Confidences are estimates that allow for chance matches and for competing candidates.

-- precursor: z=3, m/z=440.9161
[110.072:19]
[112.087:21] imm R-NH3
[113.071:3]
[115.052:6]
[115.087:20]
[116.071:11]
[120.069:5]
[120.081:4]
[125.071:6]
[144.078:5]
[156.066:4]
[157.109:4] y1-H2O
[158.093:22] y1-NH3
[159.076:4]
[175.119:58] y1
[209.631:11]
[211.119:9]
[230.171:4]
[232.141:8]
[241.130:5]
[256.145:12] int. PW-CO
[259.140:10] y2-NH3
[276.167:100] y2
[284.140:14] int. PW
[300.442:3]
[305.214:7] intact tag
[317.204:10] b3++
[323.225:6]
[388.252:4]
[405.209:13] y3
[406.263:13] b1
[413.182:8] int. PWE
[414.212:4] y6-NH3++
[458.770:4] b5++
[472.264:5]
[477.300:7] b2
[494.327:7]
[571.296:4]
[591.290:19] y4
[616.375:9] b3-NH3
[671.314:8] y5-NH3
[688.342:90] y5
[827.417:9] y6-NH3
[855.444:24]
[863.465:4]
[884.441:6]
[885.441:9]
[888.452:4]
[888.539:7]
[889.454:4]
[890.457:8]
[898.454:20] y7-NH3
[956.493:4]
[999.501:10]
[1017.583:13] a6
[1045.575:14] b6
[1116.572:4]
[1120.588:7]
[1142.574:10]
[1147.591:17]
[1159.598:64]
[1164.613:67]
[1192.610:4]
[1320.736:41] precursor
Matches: {"[TMTpro]-TARPWETR": "confident"}
PTMs: a TMTpro tag on the N-terminus
Elemental formula: C52[13C]7H94N16[15N]2O16
Calculated monoisotopic mass: 1319.7271 Da
Intensity explained: 57%
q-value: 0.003
Source protein: NADH-ubiquinone oxidoreductase 75 kDa subunit, mitochondrial (NDUFS1, P28331)
Protein positions: 239-246
Peptide ends: one end was not made by the enzyme
Order not shown by the fragments: none

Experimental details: The sample was sourced from Homo sapiens. Peptides were generated by digestion with trypsin. Which instrument? Q Exactive HF-X. The peak lists were processed by MaxQuant, which moves fragments of known charge to their 1+ m/z.